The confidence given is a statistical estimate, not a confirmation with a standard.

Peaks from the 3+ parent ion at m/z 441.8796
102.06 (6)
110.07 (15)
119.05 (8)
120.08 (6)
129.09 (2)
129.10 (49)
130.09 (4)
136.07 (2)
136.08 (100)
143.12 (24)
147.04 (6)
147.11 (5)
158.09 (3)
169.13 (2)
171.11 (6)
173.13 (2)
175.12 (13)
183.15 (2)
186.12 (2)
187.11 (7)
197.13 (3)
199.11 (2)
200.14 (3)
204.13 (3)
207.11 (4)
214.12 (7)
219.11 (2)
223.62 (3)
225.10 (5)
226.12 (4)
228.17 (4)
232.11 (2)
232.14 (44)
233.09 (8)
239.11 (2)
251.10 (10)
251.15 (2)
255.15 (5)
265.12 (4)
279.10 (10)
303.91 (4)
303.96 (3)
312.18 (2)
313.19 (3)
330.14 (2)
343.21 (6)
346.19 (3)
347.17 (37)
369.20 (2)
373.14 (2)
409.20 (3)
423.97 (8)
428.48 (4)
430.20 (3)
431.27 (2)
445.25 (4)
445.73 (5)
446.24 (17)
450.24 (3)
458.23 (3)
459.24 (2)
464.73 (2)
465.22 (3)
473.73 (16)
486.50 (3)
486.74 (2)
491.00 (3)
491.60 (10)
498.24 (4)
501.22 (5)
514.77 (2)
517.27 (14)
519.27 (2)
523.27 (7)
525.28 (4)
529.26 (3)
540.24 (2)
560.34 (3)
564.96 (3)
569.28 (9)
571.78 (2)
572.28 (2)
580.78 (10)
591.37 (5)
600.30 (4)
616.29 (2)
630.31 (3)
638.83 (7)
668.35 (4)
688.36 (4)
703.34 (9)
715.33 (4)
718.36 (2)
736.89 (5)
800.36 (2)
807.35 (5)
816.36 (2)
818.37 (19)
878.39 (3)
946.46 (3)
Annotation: 102.06 imm E | 136.08 imm Y | 143.12 int. AV-CO | 158.09 y(1)-NH3+ | 171.11 int. AV | 175.12 y(1)+ | 223.62 y(4)++ | 228.17 int. VK | 232.14 y(2)+ | 251.10 a(2)+ | 279.10 b(2)+ | 330.14 y(3)-NH3+ | 347.17 y(3)+ | 373.14 int. DGEA | 430.20 int. KDGE | 446.24 y(4)+ | 458.23 int. DVKD | 464.73 y(9)-H2O++ | 465.22 y(9)-NH3++ | 473.73 y(9)++ | 517.27 y(5)+ | 523.27 y(10)++ | 571.78 y(11)-H2O++ | 572.28 y(11)-H2O++ 13C | 580.78 y(11)++ | 703.34 y(7)+ | 800.36 y(8)-H2O+ | 807.35 b(7)+ | 818.37 y(8)+ | 878.39 b(8)+ | 946.46 y(9)+
Assignment: YDVKDGEAVDGR (very strong)
Modified residues: none
Error: +5.1 ppm
Share of listed intensity explained: 55%
Protein: Ras GTPase-activating-like protein IQGAP2 (Iqgap2, Q3UQ44)
Taxon: Mus musculus
Precursor neutral mass: 1322.617 Da
Order not fixed by the main ion series: G6-E7

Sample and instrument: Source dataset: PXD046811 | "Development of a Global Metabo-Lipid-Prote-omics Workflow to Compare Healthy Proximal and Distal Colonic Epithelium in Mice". The biological material was derived from Mus musculus. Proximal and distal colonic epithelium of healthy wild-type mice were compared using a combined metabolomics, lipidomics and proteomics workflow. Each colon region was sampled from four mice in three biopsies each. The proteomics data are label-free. Conditions of this sample: genotype: wild type; health: healthy. Peptides were generated by digestion with trypsin. Fragmentation by HCD; spectra measured on Q Exactive HF-X.